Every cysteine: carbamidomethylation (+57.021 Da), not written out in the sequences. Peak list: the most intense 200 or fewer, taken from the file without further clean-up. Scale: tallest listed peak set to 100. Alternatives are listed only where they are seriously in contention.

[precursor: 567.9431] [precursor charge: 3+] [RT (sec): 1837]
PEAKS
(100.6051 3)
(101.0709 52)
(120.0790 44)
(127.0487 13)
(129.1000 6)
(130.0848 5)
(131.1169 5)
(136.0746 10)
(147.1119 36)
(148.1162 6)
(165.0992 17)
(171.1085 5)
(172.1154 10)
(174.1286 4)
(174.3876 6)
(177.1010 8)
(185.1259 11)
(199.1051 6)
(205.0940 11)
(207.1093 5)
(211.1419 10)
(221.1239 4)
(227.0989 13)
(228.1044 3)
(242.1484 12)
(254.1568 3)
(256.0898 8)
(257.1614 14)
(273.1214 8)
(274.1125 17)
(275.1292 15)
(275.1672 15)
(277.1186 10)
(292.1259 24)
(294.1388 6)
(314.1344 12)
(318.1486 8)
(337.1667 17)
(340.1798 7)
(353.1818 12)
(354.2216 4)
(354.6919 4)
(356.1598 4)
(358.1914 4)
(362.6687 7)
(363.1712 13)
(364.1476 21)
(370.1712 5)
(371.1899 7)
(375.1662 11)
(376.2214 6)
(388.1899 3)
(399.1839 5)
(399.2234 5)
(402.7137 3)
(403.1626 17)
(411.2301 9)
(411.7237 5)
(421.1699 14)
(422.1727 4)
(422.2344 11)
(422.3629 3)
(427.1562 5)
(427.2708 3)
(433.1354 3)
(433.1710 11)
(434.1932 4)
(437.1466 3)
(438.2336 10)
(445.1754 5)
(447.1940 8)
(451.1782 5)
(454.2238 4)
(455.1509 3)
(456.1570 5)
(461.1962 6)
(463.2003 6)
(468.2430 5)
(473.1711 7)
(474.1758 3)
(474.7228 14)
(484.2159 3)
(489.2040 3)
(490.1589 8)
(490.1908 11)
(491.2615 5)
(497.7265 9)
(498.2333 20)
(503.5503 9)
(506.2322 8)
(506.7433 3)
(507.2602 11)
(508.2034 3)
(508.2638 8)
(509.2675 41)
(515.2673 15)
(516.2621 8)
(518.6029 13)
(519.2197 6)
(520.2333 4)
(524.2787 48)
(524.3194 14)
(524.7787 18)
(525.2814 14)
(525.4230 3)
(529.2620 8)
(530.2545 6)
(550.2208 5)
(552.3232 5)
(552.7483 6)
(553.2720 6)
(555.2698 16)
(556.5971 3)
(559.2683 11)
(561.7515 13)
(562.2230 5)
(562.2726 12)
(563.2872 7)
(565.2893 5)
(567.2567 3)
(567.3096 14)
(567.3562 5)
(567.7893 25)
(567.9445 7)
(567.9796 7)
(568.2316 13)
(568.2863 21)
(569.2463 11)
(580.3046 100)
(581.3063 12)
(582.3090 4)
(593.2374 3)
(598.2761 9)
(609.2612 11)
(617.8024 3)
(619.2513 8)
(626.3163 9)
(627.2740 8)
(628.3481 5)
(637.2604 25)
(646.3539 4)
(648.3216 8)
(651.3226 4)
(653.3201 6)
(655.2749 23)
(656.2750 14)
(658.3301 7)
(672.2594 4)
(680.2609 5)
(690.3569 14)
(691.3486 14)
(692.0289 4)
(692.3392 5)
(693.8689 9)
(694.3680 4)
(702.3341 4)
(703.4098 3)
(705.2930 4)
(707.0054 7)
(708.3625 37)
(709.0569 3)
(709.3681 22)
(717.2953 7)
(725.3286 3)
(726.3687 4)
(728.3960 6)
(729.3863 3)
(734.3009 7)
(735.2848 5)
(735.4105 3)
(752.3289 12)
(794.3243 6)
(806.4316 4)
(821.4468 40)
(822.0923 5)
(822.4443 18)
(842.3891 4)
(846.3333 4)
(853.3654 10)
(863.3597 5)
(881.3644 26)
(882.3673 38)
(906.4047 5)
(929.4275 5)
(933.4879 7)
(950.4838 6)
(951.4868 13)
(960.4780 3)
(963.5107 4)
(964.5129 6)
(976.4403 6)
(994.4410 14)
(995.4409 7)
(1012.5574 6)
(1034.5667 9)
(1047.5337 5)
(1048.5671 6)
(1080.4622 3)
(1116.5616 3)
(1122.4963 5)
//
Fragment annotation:
101.0709  immonium Q
120.0790  immonium F
129.1000  y1-18
130.0848  y1-17
147.1119  y1
148.1162  y1 isotope
177.1010  a2
199.1051  int. PE-28
205.0940  b2
227.0989  int. PE
228.1044  int. PE isotope
242.1484  int. LQ
257.1614  y2-18
274.1125  b3-18
275.1672  y2
277.1186  int. EF
292.1259  b3
314.1344  int. SPE
353.1818  int. ELQ-18
354.6919  y6^2+
364.1476  int. SEF
371.1899  int. ELQ
402.7137  y7-17^2+
403.1626  b4-18
411.2301  y7^2+
421.1699  b4
422.1727  b4 isotope
422.2344  y3
451.1782  int. SEFS
468.2430  int. PELQ
491.2615  y4-18
509.2675  y4
515.2673  y9-18^2+
524.2787  y9^2+
524.7787  y9^2+ isotope
525.2814  y9^2+ 2nd isotope
550.2208  b5-18
559.2683  y10-17^2+
562.2726  parent-17^3+
563.2872  y5-17
580.3046  y5
581.3063  y5 isotope
582.3090  y5 2nd isotope
627.2740  a6
637.2604  b6-18
655.2749  b6
656.2750  b6 isotope
690.3569  y6-18
691.3486  y6-17
708.3625  y6
709.3681  y6 isotope
734.3009  b7-18
752.3289  b7
821.4468  y7
822.4443  y7 isotope
853.3654  a8
863.3597  b8-18
881.3644  b8
950.4838  y8
976.4403  b9-18
994.4410  b9
995.4409  b9 isotope
1047.5337  y9
1116.5616  y10-18
1122.4963  b10
Top hit: FGSEFSPELQASFQK
Confidence in the match: 99%
Calculated monoisotopic mass: 1700.8046 Da; Error: +1.7 ppm; Matched intensity: 51%; Backbone bonds with an ion: 12 of 14; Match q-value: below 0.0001; Neutral mass: 1700.807 Da; Stretches of unproven order: F1-G2, F5-S6

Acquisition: The specimen is from Homo sapiens. The digest was prepared with trypsin. Tandem mass spectra were obtained on 6550 iFunnel Q-TOF LC/MS.